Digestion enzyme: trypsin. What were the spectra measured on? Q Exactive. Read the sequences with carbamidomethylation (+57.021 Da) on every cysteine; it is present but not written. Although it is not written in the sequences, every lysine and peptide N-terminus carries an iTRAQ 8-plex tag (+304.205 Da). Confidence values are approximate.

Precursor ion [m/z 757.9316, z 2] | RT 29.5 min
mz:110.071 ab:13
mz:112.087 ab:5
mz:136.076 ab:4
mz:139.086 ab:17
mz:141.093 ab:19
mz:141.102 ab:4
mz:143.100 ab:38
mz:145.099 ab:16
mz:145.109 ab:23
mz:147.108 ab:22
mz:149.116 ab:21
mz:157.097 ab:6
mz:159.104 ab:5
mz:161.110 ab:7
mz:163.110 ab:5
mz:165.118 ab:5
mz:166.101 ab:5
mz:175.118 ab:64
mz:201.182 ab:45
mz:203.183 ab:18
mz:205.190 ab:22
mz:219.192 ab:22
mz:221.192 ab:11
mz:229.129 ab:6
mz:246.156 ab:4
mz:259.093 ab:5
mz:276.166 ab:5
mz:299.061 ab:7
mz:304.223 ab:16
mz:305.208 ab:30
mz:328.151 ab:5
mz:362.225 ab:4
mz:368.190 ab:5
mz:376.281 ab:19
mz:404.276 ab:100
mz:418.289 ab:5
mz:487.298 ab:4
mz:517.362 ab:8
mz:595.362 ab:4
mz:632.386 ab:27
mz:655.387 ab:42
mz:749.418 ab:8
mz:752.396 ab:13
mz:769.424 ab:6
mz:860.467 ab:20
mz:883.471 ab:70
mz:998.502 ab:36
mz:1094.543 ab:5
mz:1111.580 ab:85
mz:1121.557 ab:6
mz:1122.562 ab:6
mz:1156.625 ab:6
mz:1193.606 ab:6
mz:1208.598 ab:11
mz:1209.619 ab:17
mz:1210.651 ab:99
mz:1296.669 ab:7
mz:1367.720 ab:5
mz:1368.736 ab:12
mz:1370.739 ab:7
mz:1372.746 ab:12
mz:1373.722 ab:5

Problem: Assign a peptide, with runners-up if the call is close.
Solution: VLDNNPAAGLAR, confident, 99%

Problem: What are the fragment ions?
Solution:
m/z 175.118: y1+
m/z 246.156: y2+
m/z 487.298: y5+
m/z 655.387: y7+
m/z 769.424: y8+
m/z 883.471: y9+
m/z 998.502: y10+
m/z 1111.580: y11+
m/z 404.276: b1+
m/z 517.362: b2+
m/z 632.386: b3+
m/z 860.467: b5+
m/z 1156.625: b9+
m/z 229.129: y2-NH3+
m/z 752.396: y8-NH3+
m/z 1094.543: y11-NH3+
m/z 376.281: a1+
m/z 749.418: precursor-NH3++
m/z 112.087: immonium R-NH3

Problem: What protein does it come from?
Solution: Glutathione synthetase (GSS, A0A411PND8), residues 179 to 190.